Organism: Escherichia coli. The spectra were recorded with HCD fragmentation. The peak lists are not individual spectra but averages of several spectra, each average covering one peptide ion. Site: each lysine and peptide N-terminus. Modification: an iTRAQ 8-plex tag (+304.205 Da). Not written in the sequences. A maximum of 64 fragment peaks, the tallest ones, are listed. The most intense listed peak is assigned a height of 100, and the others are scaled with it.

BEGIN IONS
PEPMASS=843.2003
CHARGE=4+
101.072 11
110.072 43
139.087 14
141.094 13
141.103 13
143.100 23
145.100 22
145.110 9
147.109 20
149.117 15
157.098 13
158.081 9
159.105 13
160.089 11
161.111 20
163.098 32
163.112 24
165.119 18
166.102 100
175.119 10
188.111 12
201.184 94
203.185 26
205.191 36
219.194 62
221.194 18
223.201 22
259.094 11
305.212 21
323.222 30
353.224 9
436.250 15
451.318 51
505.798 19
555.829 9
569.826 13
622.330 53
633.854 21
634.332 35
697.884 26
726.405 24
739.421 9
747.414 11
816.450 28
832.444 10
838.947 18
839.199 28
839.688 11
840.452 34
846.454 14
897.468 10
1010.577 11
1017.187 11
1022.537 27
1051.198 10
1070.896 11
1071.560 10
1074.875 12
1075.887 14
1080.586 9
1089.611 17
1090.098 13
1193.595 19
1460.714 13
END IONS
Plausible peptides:
1) MLRPAHQQQVADILRDPEASENDK: 90%
Modified residues: only the fixed ones
Matched intensity: 28%
Cleavages seen: 11 of 23
Organism: Escherichia coli
Order not fixed by the main ion series: L2-R3, P4-H6, A11-D12, I13-D16, P17-E21, N22-D23
Fragment ions:
m/z 451.318: y1
m/z 1193.595: y8
m/z 436.250: b1
m/z 353.224: b3^2
m/z 1010.577: b6
m/z 505.798: b6^2
m/z 569.826: b7^2
m/z 633.854: b8^2
m/z 697.884: b9^2
m/z 747.414: b10^2
m/z 840.452: b12^2
m/z 726.405: b16^3
m/z 897.468: b21^3
m/z 1080.586: b16-NH3^2
m/z 838.947: parent-NH3^4
m/z 101.072: imm(Q)
m/z 110.072: imm(H)
m/z 305.212: intact tag
m/z 839.199: parent-NH3^4+i